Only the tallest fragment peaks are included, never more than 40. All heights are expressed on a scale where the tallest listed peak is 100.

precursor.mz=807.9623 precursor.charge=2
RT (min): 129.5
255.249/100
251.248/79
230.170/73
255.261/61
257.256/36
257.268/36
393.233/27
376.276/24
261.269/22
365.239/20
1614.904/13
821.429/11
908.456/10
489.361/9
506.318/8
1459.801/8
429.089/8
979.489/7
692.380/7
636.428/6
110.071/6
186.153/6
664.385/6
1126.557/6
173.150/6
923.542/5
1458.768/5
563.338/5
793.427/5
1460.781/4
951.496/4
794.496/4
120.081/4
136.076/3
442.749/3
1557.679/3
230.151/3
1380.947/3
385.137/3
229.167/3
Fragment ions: 376.28 is y1; 489.36 is y2; 636.43 is y3; 794.50 is y5; 923.54 is y6; 393.23 is b1; 506.32 is b2; 563.34 is b3; 692.38 is b4; 821.43 is b5; 908.46 is b6; 979.49 is b7; 1126.56 is b8; 365.24 is a1; 664.39 is a4; 793.43 is a5; 951.50 is a7; 1614.90 is precursor; 120.08 is immonium F; 136.08 is immonium Y; 230.17 is whole tag
Sequences that fit:
* (+229.16)-YLGEESAFLK(+229.16) (99%)
Mods: a TMT 6/10/11-plex tag on the N-terminus and a TMT 6/10/11-plex tag on K10
Error: +1.9 ppm
Bond coverage: 9 of 9
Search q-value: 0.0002
Protein: carnitine O-palmitoyltransferase (A0A3Q2D2D2)
Position in protein: 664-673
Order taken from the database: none

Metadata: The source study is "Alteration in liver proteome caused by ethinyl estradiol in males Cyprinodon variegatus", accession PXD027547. The sample comes from Cyprinodon variegatus. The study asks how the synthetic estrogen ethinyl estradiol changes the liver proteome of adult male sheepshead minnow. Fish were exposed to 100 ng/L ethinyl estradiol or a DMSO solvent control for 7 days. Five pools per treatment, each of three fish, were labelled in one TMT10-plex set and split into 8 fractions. Sample conditions: run type: fraction series; material: liver; sex: male; TMT mix: 5 ethinyl estradiol 100 ng/L pools and 5 solvent control (DMSO) pools; time: 7 days exposure. Digest: trypsin. Run on LTQ Orbitrap Elite.